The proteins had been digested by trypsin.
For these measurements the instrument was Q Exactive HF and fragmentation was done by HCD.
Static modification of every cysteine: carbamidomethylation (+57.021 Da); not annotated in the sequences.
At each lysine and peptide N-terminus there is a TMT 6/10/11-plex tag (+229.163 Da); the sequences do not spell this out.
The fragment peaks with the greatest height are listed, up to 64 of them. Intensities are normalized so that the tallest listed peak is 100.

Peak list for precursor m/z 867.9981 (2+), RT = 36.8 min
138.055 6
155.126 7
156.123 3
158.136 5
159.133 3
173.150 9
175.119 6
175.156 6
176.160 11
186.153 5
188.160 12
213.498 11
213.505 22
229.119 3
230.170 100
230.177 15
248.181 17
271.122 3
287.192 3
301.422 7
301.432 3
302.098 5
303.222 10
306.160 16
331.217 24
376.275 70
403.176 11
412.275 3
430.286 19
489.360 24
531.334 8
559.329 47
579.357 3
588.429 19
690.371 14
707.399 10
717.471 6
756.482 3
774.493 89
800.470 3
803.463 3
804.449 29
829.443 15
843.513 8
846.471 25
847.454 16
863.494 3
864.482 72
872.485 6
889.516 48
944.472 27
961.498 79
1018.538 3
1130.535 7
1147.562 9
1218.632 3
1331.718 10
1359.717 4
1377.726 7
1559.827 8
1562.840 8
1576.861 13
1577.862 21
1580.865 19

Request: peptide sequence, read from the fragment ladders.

Neutral precursor mass: 1733.982 Da, from m/z 867.9981 at charge 2+.

We read the y series from the C-terminus, starting from water plus a proton (19.018):
y1 376.275: +357.257 = K(+229.16)
y2 489.360: +113.085 = L/I
y3 588.429: +99.069 = V
y4 717.471: +129.042 = E
y5 774.493: +57.022 = G
y6 889.516: +115.023 = D
Subtracting the last y ion from MH+: 845.47 = unidentified residues

b series read N-terminus first; origin at a proton (1.007):
b1 331.217: +330.210 = T with the terminal +229.16
b2 430.286: +99.069 = V
b3 559.329: +129.043 = E
b4 690.371: +131.042 = M
b5 846.471: +156.100 = R
b6 961.498: +115.027 = D
b ion 1147.562: +186.064 = maybe W, or A + D, or E + G; order not shown
b ion 1359.717: +212.155 = maybe L/I + V; order not shown
Mass difference, last b ion to MH+ minus H2O: 357.26 = K(+229.16)

Matched peptide: TVEMRDGEVIK. Calculated mass: 1733.975 Da. Note that the steps do not separate L from I.

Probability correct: 0.99
Peaks accounted for:
229.119  int. VE
230.170  intact tag
302.098  int. DGE
303.222  a1
331.217  b1
376.275  y1
403.176  int. MRD
412.275  b2-18
430.286  b2
489.360  y2
531.334  a3
559.329  b3
588.429  y3
690.371  b4
717.471  y4
756.482  y5-18
774.493  y5
829.443  b5-17
846.471  b5
872.485  y6-17
889.516  y6
944.472  b6-17
961.498  b6
1130.535  b8-17
1147.562  b8
1331.718  a10
1359.717  b10